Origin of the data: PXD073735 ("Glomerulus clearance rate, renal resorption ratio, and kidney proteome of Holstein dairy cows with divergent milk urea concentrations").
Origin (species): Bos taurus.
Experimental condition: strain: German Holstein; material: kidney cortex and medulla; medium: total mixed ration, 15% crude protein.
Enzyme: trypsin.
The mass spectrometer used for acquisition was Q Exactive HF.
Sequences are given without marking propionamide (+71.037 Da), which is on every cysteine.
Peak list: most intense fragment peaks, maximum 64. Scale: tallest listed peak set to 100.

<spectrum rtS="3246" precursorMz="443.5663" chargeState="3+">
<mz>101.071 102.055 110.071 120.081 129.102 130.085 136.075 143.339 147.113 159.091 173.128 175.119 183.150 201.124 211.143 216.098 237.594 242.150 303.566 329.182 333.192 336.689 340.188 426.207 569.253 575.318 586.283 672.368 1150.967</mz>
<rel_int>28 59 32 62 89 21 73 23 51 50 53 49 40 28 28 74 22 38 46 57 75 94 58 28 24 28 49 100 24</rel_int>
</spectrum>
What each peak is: 147.113 [y1 +K], 333.192 [y2 +W], 575.318 [y4 +LE], 672.368 [y5 +P], 336.689 [y5^2], 216.098 [b2 +SQ], 329.182 [b3 +L], 586.283 [b5 +QE], 129.102 [y1-H2O], 130.085 [y1-NH3], 569.253 [b5-NH3], 183.150 [int. PL-CO], 211.143 [int. PL], 242.150 [int. QL], 340.188 [int. PLE], 101.071 [Imm-Q], 102.055 [Imm-E], 159.091 [Imm-W]
Putative peptide: SQLQEAPLEWK [0.99]
Formula: C60H93N15O19
Calculated monoisotopic mass: 1327.6772 Da
Intensity explained: 69%
Protein match: Fibrinogen alpha chain (FGA, P02672)
Neutral mass: 1327.677 Da
Stretches of unproven order: S1-Q2, Q4-E5, L8-E9